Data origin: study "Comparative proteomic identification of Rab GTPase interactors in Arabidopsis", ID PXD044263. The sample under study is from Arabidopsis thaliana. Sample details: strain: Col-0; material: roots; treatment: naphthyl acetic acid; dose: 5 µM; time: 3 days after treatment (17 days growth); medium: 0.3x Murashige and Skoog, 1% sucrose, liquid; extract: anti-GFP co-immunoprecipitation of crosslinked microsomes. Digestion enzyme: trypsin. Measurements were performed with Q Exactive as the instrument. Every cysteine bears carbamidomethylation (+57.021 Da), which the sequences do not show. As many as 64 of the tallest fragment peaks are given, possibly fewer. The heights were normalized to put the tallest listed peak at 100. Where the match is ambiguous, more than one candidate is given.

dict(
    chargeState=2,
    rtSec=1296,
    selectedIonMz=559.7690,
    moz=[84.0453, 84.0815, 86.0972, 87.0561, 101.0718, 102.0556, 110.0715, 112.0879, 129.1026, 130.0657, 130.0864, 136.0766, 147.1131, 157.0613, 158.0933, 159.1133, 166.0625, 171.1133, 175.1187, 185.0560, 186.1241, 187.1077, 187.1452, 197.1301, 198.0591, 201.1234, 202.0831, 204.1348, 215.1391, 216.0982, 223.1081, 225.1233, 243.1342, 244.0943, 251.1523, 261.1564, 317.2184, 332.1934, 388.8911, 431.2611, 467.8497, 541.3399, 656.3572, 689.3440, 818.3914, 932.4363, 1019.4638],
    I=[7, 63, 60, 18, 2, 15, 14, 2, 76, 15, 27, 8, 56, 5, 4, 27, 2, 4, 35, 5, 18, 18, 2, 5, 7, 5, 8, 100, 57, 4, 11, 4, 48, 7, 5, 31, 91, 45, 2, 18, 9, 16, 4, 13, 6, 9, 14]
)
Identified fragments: 204.1348 y2 | 129.1026 y1-H2O | 84.0815 imm(K-NH3) | 147.1131 y1 | 332.1934 y4 | 261.1564 y3 | 159.1133 a2 | 130.0864 y1-NH3 | 186.1241 y2-H2O | 87.0561 imm(N) | 431.2611 y5 | 187.1077 b2 | 102.0556 imm(E) | 1019.4638 y10 | 689.3440 y7 | 932.4363 y9 | 84.0453 imm(E-H2O) | 818.3914 y8
Ranked matches: {"VSNEEEVAGGK": 0.99}
PTMs: none | Formula: C45H75N13O20 | Calculated monoisotopic mass: 1117.5251 Da | Precursor error: -1.5 ppm | Explained intensity: 56% | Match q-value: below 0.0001 | Source protein: Probable methyltransferase PMT14 (At4g18030, Q94EJ6) | Position in protein: 396-406 | Taxon: Arabidopsis thaliana | Observed mass: 1117.523 Da | Stretches of unproven order: none